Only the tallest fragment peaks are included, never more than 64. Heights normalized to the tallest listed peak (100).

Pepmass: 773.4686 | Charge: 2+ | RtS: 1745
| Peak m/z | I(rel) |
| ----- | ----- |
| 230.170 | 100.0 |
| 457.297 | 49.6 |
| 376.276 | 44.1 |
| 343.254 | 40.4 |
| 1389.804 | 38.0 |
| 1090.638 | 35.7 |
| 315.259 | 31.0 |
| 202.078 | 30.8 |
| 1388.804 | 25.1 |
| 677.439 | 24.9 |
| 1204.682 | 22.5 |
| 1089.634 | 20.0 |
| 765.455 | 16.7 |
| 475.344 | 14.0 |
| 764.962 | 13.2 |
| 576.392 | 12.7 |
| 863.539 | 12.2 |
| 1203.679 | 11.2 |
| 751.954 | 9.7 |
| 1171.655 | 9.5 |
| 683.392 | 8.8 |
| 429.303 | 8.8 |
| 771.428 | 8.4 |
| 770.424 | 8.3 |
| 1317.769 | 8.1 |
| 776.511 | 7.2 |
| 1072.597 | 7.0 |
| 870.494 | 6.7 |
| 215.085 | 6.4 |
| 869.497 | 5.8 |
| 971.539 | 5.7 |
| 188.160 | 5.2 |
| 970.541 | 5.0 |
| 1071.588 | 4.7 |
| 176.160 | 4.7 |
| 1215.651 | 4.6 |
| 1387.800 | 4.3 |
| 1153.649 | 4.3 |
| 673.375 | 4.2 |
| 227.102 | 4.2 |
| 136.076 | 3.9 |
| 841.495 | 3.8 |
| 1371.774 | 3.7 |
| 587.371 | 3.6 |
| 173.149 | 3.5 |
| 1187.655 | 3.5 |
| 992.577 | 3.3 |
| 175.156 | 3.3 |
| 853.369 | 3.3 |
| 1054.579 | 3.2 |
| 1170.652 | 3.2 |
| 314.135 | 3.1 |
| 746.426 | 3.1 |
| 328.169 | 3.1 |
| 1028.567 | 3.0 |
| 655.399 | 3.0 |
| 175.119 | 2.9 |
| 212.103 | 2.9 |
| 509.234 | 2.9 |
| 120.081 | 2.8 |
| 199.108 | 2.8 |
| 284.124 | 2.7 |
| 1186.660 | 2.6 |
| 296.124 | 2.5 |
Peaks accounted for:
230.170	cleaved tag
457.297	b2
376.276	y1
343.254	b1
315.259	a1
677.439	y4
1089.634	y8
475.344	y2
576.392	y3
863.539	y6
1203.679	y9
683.392	b4
429.303	a2
770.424	b5
776.511	y5
869.497	b6
971.539	b7 13C
970.541	b7
1071.588	b8
227.102	PE internal
841.495	a6
1187.655	y9-NH3 13C
992.577	y7
1170.652	b9
314.135	PES internal
655.399	a4
212.103	NP internal
199.108	PE-CO internal
1186.660	y9-NH3
296.124	PES-H2O internal
Likeliest peptide: [+229.1629]-INPESVTTVK[+229.1629]
Confidence in the match: 99%
Mods: a TMT 6/10/11-plex tag on the N-terminus and a TMT 6/10/11-plex tag on K10; Elemental formula: C63[13C]8H122N14[15N]2O21; Monoisotopic mass: 1544.9180 Da; Error: +3.0 ppm; Matched intensity: 59%; Cleavages seen: 9 of 9; Source protein: Glutamine--tRNA ligase (EU348_03950, A0A411DJ36); Protein positions: 498-507; Neutral mass: 1544.923 Da; Residues the ladder does not order: none

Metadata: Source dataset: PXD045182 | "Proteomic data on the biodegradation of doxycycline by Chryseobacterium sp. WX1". The sample material stems from Chryseobacterium sp. P567. Sample details: strain: WX1; material: cells; time: 24 h; medium: doxycycline degradation medium. Cleavage enzyme: trypsin. Mass spectrometer Orbitrap Exploris 480, fragmentation HCD.